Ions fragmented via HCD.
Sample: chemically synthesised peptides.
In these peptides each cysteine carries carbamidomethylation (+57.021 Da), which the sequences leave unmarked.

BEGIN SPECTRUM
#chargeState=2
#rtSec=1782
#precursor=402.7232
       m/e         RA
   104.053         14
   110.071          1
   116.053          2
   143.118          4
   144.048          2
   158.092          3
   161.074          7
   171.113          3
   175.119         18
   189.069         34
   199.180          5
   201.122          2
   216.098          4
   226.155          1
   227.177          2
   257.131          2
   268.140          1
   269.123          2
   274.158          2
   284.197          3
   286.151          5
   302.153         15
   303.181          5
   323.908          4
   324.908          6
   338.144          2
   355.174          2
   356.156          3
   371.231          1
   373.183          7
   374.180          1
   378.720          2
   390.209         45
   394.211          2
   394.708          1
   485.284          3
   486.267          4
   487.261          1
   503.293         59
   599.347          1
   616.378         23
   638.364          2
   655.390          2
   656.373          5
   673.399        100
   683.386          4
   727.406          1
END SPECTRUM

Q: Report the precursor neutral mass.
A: Result 803.432 Da; calc: (m/z − 1.00728) × 2.

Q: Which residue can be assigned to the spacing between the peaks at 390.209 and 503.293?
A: Gap: 113.084 | Match: leucine or isoleucine (L/I) | Residue mass: 113.084

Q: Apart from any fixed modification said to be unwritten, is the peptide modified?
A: No, none to report.

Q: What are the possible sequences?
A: MGLLSQR 99%

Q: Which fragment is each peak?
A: 104.053 immonium M, 143.118 GL-CO internal, 158.092 y1-NH3, 161.074 a2, 171.113 GL internal, 175.119 y1, 189.069 b2, 199.180 LL-CO internal, 201.122 LS internal, 216.098 SQ internal, 227.177 LL internal, 274.158 a3, 284.197 GLL internal, 286.151 y2-NH3, 302.153 b3, 303.181 y2, 371.231 GLLS internal, 373.183 y3-NH3, 390.209 y3, 394.211 parent-NH3^2, 485.284 y4-H2O, 486.267 y4-NH3, 503.293 y4, 599.347 y5-NH3, 616.378 y5, 655.390 y6-H2O, 656.373 y6-NH3, 673.399 y6

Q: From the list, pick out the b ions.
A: b2 and b3.

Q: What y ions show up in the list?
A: y1, y2, y3, y4, y5 and y6.